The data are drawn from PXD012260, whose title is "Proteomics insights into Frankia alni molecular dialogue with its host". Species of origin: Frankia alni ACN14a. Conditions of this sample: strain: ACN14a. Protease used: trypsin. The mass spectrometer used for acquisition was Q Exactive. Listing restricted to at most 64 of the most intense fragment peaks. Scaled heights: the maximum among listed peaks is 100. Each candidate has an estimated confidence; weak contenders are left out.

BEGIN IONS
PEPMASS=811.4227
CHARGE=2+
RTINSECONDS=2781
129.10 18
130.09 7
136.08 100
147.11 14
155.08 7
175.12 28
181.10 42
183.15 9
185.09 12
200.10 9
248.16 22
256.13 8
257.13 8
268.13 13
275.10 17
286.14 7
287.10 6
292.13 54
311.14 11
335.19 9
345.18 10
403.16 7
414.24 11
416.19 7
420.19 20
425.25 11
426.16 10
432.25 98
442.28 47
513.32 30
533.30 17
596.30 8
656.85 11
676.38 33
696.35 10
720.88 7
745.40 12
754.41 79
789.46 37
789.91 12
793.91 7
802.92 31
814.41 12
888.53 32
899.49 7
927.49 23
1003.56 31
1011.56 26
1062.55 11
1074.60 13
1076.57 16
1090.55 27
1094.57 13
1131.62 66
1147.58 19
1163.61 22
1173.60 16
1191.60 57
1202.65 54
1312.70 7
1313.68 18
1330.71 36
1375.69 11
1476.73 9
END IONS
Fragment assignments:
* 175.12 = y1+ +R
* 442.28 = y4+ +PGL
* 513.32 = y5+ +A
* 676.38 = y6+ +Y
* 789.46 = y7+ +L
* 888.53 = y8+ +V
* 1003.56 = y9+ +D
* 1074.60 = y10+ +A
* 1131.62 = y11+ +G
* 1202.65 = y12+ +A
* 1330.71 = y13+ +Q
* 292.13 = b2+ +YQ
* 420.19 = b3+ +Q
* 425.25 = y4-NH3+
* 1312.70 = y13-H2O+
* 1313.68 = y13-NH3+
* 656.85 = y13-H2O++
* 720.88 = y14-H2O++
* 275.10 = b2-NH3+
* 403.16 = b3-NH3+
* 155.08 = int. PG
* 200.10 = int. QA
* 257.13 = int. QQ
* 286.14 = int. ADV
* 136.08 = immonium Y
Proposed peptides: {"YQQAGADVLYAPGLR": 0.99}
Modifications: none | Molecular formula: C73H112N20O22 | Theoretical neutral mass: 1620.8260 Da | Precursor mass error: +3.0 ppm | Bonds covered: 11 of 14 | Protein match: Carboxyvinyl-carboxyphosphonate phosphorylmutase (FRAAL1747, Q0RPX9) | Protein positions: 173-187 | Protein's organism: Frankia alni | Measured neutral mass: 1620.831 Da | Order not shown by the fragments: Y1-Q2, P12-L14